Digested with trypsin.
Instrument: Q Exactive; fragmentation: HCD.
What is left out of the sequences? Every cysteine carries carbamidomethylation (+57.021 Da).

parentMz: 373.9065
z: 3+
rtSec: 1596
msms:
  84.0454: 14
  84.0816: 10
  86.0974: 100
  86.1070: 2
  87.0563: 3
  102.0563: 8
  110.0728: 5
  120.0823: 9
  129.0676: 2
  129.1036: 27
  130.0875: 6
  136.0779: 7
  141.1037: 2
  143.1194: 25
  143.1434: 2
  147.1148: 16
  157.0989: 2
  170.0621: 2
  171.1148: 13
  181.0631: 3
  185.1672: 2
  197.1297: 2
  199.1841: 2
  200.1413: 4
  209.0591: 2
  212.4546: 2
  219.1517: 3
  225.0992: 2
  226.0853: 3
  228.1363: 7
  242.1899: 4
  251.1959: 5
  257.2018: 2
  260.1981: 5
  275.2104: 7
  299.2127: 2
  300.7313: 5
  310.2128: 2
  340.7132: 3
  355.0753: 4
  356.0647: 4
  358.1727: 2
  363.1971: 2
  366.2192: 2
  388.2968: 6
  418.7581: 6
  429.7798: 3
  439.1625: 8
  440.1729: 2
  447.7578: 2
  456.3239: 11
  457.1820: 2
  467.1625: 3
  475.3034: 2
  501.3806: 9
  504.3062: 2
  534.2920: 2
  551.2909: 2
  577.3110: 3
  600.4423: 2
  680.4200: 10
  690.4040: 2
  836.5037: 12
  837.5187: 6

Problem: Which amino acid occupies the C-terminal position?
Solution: Lysine [K].

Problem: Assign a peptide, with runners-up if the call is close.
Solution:
* IGLGVSHPVLK (prob. 99%)

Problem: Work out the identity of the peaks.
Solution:
84.0816  immonium K-NH3
86.0974  immonium L/I
110.0728  immonium H
129.1036  y(1)-H2O
130.0875  y(1)-NH3
143.1194  a(2)
147.1148  y(1)
157.0989  GV internal
171.1148  b(2)
197.1297  PV internal
225.0992  SH internal
228.1363  GLG internal
242.1899  y(2)-H2O
260.1981  y(2)
340.7132  y(6)²⁺
418.7581  y(8)²⁺
456.3239  y(4)
475.3034  y(9)²⁺
680.4200  y(6)
836.5037  y(8)

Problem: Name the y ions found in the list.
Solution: y1, y2, y4, y6, y8 and y9.

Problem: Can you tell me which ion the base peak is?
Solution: That peak, m/z 86.0974, is immonium L/I: the immonium ion of leucine or isoleucine.